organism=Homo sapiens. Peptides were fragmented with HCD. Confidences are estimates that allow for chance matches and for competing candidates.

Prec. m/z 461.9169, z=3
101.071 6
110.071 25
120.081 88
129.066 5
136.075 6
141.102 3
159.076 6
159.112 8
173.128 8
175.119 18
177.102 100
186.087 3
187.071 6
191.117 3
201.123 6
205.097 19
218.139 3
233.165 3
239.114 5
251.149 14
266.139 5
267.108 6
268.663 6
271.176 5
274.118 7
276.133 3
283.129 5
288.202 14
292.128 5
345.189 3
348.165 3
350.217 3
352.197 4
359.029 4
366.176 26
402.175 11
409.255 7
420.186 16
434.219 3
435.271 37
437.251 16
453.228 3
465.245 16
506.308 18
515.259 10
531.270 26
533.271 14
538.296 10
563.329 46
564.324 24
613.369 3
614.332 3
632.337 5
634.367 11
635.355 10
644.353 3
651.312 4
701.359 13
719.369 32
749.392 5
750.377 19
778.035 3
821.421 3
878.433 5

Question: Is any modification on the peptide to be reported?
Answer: No, there is none to report.

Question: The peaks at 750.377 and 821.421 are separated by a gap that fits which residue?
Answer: The distance between the peaks is 71.044, which fits the residue mass of alanine (A), 71.037.

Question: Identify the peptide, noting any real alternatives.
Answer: VEHVVADAGAFLR
Conf.: 99%

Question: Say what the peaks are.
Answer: 175.119 = y(1); 288.202 = y(2); 435.271 = y(3); 218.139 = y(3)++; 506.308 = y(4); 563.329 = y(5); 634.367 = y(6); 749.392 = y(7); 366.176 = b(3); 465.245 = b(4); 635.355 = b(6); 750.377 = b(7); 821.421 = b(8); 878.433 = b(9); 271.176 = y(2)-NH3; 348.165 = b(3)-H2O; 201.123 = a(2); 437.251 = a(4); 101.071 = internal AG-CO; 129.066 = internal AG; 159.076 = internal AD-CO; 187.071 = internal AD; 239.114 = internal EH-CO; 267.108 = internal EH; 276.133 = internal GAF; 110.071 = immonium H; 120.081 = immonium F

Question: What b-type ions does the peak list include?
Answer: b3, b4, b6, b7, b8 and b9.

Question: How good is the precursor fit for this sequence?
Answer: We calculate m/z 461.9175, so the error is -1.3 ppm.